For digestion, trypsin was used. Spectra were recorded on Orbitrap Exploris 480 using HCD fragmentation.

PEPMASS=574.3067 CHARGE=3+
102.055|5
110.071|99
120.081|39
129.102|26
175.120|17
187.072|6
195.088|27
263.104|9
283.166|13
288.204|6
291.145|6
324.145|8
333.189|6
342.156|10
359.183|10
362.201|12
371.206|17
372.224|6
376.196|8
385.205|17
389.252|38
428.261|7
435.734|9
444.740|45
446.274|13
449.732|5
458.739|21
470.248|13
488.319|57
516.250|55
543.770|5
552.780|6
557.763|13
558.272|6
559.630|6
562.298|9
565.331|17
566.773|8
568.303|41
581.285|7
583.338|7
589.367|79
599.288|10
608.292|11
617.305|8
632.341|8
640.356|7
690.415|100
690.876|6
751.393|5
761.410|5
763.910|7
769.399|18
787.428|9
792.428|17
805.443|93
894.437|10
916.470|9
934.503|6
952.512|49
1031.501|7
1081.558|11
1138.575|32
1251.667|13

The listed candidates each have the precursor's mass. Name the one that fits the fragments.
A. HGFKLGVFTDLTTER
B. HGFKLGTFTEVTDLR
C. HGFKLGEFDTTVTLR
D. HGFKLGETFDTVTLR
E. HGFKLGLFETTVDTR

(C)

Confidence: 99%
Fragment matches: y6 at 690.415, imm. H at 110.071, y7 at 805.443, y5 at 589.367, y4 at 488.319, b9^2+ at 516.250, y8 at 952.512, precursor-H2O^3+ at 568.303, imm. F at 120.081, y3 at 389.252, y10 at 1138.575, b2 at 195.088, b8^2+ at 458.739, b7 at 769.399, b7^2+ at 385.205, y14^2+ at 792.428, y1 at 175.120, b5-H2O at 565.331, y11 at 1251.667, int. GFKL at 446.274, b4 at 470.248, b5-H2O^2+ at 283.166, b10-H2O^2+ at 557.763, b11-H2O^2+ at 608.292, y9 at 1081.558, b3 at 342.156, int. FD at 263.104, b8 at 916.470, y7-H2O at 787.428, b3-H2O at 324.145, b11^2+ at 617.305, b7-H2O^2+ at 376.196, b10^2+ at 566.773, y13^2+ at 763.910, b6 at 640.356, b5 at 583.338, b9 at 1031.501, int. GE at 187.072, y2 at 288.204, y8-H2O at 934.503, y3-NH3 at 372.224, b7-H2O at 751.393, b8-H2O^2+ at 449.732, imm. E at 102.055